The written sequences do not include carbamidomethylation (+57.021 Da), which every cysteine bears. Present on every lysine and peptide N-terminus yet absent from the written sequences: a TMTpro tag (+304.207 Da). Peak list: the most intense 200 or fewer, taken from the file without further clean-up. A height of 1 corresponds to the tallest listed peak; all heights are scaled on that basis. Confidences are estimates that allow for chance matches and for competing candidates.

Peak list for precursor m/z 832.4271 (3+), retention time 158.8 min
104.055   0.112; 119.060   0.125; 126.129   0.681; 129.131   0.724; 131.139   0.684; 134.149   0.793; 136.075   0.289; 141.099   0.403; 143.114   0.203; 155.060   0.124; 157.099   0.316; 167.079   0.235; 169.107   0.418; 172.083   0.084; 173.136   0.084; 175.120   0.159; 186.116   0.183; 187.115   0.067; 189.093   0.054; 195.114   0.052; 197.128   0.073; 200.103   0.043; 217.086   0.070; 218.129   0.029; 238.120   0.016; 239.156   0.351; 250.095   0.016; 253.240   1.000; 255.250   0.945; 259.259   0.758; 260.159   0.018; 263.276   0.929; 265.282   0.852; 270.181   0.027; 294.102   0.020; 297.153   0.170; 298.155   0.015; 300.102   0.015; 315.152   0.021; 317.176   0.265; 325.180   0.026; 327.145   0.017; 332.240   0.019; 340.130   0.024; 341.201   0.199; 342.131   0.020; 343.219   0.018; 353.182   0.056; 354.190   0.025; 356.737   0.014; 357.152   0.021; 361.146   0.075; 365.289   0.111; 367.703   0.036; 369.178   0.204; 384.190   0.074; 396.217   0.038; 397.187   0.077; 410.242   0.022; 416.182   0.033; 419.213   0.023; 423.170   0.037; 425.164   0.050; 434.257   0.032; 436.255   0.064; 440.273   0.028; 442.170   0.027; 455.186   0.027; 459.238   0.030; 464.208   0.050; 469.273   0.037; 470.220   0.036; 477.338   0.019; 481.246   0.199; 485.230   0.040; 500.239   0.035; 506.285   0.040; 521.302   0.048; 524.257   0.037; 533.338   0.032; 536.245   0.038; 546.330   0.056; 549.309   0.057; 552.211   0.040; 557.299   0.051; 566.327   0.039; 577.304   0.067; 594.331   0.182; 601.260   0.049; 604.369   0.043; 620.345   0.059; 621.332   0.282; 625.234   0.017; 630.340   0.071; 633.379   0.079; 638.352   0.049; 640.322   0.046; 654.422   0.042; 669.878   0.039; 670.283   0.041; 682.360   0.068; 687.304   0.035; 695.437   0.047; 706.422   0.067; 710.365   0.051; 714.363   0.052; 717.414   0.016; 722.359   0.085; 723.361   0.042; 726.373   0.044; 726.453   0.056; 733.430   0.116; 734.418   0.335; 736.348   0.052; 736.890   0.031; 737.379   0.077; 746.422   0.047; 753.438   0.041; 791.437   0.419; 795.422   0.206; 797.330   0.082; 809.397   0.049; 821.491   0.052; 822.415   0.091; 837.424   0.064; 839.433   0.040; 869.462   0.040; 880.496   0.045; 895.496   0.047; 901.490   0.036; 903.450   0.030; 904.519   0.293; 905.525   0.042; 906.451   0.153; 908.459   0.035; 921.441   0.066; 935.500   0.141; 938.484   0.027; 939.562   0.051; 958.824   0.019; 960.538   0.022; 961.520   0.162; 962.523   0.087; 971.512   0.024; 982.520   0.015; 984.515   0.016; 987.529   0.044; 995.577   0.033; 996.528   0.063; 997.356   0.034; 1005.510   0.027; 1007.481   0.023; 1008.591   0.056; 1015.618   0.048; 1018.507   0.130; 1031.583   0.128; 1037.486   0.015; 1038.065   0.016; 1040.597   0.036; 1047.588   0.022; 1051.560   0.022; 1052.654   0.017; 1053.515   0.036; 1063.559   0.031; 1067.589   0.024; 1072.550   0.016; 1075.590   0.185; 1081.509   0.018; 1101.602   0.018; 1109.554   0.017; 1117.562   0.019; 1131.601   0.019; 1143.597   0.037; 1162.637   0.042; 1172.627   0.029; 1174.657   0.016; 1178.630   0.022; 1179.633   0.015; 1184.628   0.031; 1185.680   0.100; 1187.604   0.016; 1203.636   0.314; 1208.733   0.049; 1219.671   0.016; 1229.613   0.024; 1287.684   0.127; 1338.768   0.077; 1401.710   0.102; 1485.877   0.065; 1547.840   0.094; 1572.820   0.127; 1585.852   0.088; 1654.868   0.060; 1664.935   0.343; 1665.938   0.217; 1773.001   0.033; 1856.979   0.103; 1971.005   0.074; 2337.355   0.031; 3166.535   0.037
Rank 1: MGQLGLGNQTDAVPSPAQIMY - secure
PTMs: only the fixed ones; Theoretical neutral mass: 2494.2521 Da; Mass error: +3.0 ppm; Explained intensity: 28%; Bond coverage: 11 of 20; Order taken from the database: G2-Q3, G7-N8, T10-A12, P16-Y21
Marked peaks: 104.055 M immonium; 126.129 reporter; 129.131 reporter; 131.139 reporter; 134.149 reporter; 136.075 Y immonium; 436.255 b1; 621.332 b3; 706.422 a4; 722.359 y6; 723.361 y6 M+1; 734.418 b4; 791.437 b5; 809.397 y7; 904.519 b6; 905.525 b6 M+1; 906.451 y8; 1005.510 y9; 1047.588 a8; 1075.590 b8; 1203.636 b9; 1287.684 b10-NH3; 1401.710 b11-H2O; 1572.820 b13-NH3

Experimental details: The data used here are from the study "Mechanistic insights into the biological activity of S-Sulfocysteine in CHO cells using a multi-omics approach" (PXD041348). Derived from Cricetulus griseus. The sample: run type: fraction series; strain: CHO-K1 GS; material: cells; extract: tryptic peptides, high pH reversed-phase fraction; fraction: fraction 3. Cleavage enzyme: trypsin. Mass spectrometer used: timsTOF Pro.